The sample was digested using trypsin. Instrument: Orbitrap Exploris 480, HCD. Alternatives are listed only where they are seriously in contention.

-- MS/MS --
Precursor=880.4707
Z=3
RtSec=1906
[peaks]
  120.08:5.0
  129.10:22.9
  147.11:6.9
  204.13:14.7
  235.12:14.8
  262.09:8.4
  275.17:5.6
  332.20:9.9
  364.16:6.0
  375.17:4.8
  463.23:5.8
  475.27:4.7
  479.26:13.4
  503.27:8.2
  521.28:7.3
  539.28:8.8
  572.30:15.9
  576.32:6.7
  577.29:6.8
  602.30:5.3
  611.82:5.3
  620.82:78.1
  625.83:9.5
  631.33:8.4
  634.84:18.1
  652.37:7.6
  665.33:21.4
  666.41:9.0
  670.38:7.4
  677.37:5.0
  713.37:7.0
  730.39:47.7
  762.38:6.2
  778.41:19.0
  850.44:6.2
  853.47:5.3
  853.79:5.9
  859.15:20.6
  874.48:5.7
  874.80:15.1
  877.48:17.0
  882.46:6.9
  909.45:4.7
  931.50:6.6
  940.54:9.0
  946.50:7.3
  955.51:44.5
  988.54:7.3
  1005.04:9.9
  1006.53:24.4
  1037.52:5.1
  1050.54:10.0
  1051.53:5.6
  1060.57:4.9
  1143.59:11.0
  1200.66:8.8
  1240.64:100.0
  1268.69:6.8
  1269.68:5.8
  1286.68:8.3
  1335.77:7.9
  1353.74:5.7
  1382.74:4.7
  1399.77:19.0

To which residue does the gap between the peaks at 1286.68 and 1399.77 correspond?
For a gap of 113.09, the match is leucine or isoleucine (L/I), with residue mass 113.08.

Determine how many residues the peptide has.
Residues: 25.

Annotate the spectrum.
y1+ +K = 147.11, y2+ +G = 204.13, y3+ +A = 275.17, y4+ +G = 332.20, y5+ +F = 479.26, y7+ +GE = 665.33, y8+ +I = 778.41, y9+ +V = 877.48, y10+ +E = 1006.53, y11+ +H = 1143.59, y11++ = 572.30, y12+ +P = 1240.64, y12++ = 620.82, y13++ +I = 677.37, y17++ = 850.44, y19++ +PL = 955.51, y20++ +V = 1005.04, b4+ = 503.27, b5+ +Q = 631.33, b6+ +V = 730.39, b8+ +PL = 940.54, b12+ = 1286.68, b13+ +I = 1399.77, b17++ = 931.50, y1-H2O+ = 129.10, y12-H2O++ = 611.82, y19-H2O++ = 946.50, y21-NH3++ = 1060.57, b6-NH3+ = 713.37, b12-H2O++ = 634.84, b13-CH4SO+ = 1335.77, b13-NH3+ = 1382.74, a4+ = 475.27, precursor-H2O+++ = 874.48, precursor-NH3+++ = 874.80, PH internal = 235.12, NM(+15.99) internal = 262.09, PHE internal = 364.16, NM(+15.99)I internal = 375.17, PHEV internal = 463.23, PHEVI internal = 576.32, immonium F = 120.08

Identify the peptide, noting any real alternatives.
KNM(+15.99)IQVPLSGTTIPHEVIGEFGAGK, secure, 99%

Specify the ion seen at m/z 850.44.
That peak, m/z 850.44, is y17++: the last 17 residues (SGTTIPHEVIGEFGAGK), charge 2+.

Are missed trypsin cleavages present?
Yes, 1; the enzyme did not cut after K1.

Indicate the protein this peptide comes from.
Small ribosomal subunit protein uS5 (rpsE, A0A6N7ILV8, Desulfofundulus thermobenzoicus), residues 69 to 93 (other genes whose proteins hold it: 1).

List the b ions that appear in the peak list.
b4, b5, b6, b8, b12, b13 and b17.